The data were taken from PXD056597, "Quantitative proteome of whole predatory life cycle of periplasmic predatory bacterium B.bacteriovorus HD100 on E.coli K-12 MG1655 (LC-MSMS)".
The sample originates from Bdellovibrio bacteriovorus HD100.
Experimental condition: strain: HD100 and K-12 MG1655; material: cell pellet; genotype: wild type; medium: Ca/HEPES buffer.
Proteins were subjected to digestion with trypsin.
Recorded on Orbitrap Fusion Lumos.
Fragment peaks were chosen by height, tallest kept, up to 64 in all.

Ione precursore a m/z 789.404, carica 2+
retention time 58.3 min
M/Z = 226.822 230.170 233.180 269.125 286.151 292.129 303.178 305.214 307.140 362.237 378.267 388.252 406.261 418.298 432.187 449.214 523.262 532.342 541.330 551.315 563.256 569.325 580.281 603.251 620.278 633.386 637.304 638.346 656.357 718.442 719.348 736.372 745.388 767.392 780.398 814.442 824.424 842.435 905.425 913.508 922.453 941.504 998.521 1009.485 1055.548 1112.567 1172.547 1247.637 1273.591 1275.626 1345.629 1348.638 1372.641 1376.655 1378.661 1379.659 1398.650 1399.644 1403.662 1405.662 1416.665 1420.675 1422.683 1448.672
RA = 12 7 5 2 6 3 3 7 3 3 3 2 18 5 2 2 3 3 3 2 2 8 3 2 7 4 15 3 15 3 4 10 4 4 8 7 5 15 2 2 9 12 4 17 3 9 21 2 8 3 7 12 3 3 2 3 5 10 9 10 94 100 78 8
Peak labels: 303.178: y2, 523.262: y4, 580.281: y5, 637.304: y6, 736.372: y7, 922.453: y8, 1009.485: y9, 1172.547: y10, 406.261: b1, 569.325: b2, 656.357: b3, 842.435: b4, 941.504: b5, 998.521: b6, 1055.548: b7, 1112.567: b8, 1275.626: b9, 286.151: y2-NH3, 449.214: y3-NH3, 563.256: y5-NH3, 620.278: y6-NH3, 719.348: y7-NH3, 905.425: y8-NH3, 551.315: b2-H2O, 638.346: b3-H2O, 824.424: b4-H2O, 378.267: a1, 541.330: a2, 814.442: a4, 913.508: a5, 1247.637: a9, 780.398: prec-H2O++, 305.214: intact tag
ID: [TMTpro]-TYSWVGGGYQR
Confidence: almost certain
Intensity explained: 36%
Bonds covered: 9 of 10
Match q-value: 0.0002